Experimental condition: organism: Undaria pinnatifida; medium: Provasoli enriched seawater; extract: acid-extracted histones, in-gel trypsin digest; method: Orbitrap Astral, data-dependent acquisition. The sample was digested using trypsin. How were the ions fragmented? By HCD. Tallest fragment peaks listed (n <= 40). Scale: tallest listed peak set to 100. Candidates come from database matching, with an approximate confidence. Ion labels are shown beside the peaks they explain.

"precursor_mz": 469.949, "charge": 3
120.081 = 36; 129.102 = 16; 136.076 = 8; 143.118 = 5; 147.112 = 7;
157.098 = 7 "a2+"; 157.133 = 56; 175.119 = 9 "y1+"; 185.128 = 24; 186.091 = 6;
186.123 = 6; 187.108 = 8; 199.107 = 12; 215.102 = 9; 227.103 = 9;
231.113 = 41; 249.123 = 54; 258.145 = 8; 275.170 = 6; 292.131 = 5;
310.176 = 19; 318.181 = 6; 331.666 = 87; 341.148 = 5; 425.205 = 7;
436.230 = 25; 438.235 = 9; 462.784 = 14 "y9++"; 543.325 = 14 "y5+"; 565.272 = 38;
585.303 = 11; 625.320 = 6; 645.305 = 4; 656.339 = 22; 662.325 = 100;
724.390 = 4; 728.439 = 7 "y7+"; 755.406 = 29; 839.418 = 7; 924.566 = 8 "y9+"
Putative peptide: SPISVPVGKPTLGR, leaning